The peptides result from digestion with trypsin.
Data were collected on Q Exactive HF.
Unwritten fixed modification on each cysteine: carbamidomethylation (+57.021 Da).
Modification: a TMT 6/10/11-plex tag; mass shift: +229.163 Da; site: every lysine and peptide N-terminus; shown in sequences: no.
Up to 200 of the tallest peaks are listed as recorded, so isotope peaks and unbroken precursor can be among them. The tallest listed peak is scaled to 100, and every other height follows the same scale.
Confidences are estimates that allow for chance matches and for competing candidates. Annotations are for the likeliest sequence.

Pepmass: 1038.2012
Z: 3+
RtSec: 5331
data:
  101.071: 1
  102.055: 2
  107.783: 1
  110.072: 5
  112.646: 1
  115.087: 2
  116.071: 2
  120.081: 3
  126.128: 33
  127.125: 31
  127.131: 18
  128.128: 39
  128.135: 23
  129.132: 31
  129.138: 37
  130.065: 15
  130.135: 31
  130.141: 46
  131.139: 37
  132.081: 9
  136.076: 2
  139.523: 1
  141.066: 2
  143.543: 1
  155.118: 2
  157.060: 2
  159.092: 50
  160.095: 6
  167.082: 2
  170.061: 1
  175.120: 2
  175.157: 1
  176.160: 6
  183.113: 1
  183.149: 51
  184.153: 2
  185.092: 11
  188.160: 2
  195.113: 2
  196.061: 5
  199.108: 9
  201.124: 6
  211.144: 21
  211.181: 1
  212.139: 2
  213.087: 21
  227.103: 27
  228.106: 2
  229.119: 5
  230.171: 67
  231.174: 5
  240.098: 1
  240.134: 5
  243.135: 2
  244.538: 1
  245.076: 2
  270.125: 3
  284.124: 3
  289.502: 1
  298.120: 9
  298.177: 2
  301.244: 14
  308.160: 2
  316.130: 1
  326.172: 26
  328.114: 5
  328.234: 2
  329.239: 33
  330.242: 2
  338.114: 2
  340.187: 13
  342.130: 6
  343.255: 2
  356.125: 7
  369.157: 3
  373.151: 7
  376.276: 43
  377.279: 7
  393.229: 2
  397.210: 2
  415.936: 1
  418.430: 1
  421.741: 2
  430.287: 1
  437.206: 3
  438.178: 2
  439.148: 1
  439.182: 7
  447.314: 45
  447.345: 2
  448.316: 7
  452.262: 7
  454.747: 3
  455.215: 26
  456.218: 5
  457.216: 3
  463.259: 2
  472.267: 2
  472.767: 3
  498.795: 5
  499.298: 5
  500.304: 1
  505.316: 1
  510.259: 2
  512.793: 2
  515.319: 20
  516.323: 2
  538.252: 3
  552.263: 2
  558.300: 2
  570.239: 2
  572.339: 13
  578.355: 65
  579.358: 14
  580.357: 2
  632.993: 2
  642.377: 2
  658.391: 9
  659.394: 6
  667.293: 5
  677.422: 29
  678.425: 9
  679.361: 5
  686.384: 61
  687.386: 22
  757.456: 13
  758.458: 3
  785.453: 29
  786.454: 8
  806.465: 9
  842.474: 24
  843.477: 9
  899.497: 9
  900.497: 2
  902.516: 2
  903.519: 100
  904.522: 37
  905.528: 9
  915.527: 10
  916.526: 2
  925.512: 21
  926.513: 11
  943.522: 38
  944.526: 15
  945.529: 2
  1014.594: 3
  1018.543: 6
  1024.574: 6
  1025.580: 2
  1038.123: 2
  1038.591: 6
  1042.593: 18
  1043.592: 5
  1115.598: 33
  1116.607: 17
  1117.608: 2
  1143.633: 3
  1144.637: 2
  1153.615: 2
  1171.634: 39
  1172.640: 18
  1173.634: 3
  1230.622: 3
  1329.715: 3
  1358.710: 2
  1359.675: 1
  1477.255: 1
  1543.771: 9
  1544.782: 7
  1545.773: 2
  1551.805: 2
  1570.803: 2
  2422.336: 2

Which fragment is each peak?
* 376.276 = y1 +K
* 447.314 = y2 +A
* 578.355 = y3 +M
* 677.422 = y4 +V
* 806.465 = y5 +E
* 903.519 = y6 +P
* 452.262 = y6^2
* 1018.543 = y7 +D
* 1115.598 = y8 +P
* 558.300 = y8^2
* 1230.622 = y9 +D
* 1359.675 = y10 +E
* 329.239 = b1 +V
* 515.319 = b2 +W
* 572.339 = b3 +G
* 686.384 = b4 +N
* 785.453 = b5 +V
* 842.474 = b6 +G
* 943.522 = b7 +T
* 1042.593 = b8 +V
* 1171.634 = b9 +E
* 1543.771 = b12 +WAD
* 430.287 = y2-17
* 1551.805 = y12-18
* 925.512 = b7-18
* 1024.574 = b8-18
* 1153.615 = b9-18
* 301.244 = a1
* 658.391 = a4
* 757.456 = a5
* 915.527 = a7
* 1014.594 = a8
* 1143.633 = a9
* 183.113 = TV-18 internal
* 183.149 = PI-28 internal
* 185.092 = DP-28 internal
* 199.108 = PE-28 internal
* 201.124 = TV internal
* 211.144 = PI internal
* 213.087 = DP internal
* 227.103 = PE internal
* 229.119 = VE internal
* 243.135 = IE internal
* 245.076 = ED internal
* 284.124 = ADP internal
* 298.120 = EW-18 internal
* 316.130 = EW internal
* 326.172 = DPI internal
* 328.114 = DPD internal
* 340.187 = PIE internal
* 342.130 = EDP internal
* 373.151 = WAD internal
* 397.210 = ADPI internal
* 439.182 = PDPE internal
* 455.215 = DPIE internal
* 457.216 = PEVM internal
* 538.252 = PDPEV internal
* 552.263 = PIEDP internal
* 667.293 = PIEDPD internal
* 102.055 = immonium E
* 159.092 = immonium W
* 230.171 = cleaved tag
* 126.128 = tag reporter
* 127.125 = tag reporter
* 127.131 = tag reporter
* 128.128 = tag reporter
* 128.135 = tag reporter
* 129.132 = tag reporter
* 129.138 = tag reporter
* 130.135 = tag reporter
* 130.141 = tag reporter
* 131.139 = tag reporter
* 160.095 = immonium W isotope
* 184.153 = PI-28 internal isotope
* 228.106 = PE internal isotope
* 231.174 = cleaved tag isotope
* 330.242 = b1 isotope
* 377.279 = y1 isotope
* 448.316 = y2 isotope
* 456.218 = DPIE internal isotope
* 516.323 = b2 isotope
* 579.358 = y3 isotope
* 580.357 = y3 2nd isotope
* 659.394 = a4 isotope
* 678.425 = y4 isotope
* 687.386 = b4 isotope
* 758.458 = a5 isotope
* 786.454 = b5 isotope
* 843.477 = b6 isotope
* 904.522 = y6 isotope
* 905.528 = y6 2nd isotope
* 916.526 = a7 isotope
* 926.513 = b7-18 isotope
* 944.526 = b7 isotope
* 945.529 = b7 2nd isotope
* 1025.580 = b8-18 isotope
* 1043.592 = b8 isotope
* 1116.607 = y8 isotope
* 1117.608 = y8 2nd isotope
* 1144.637 = a9 isotope
* 1172.640 = b9 isotope
* 1173.634 = b9 2nd isotope
* 1544.782 = b12 isotope
* 1545.773 = b12 2nd isotope

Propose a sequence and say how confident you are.
VWGNVGTVEWADPIEDPDPEVMAK, high, 99%

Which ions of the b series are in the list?
b1, b2, b3, b4, b5, b6, b7, b8, b9 and b12.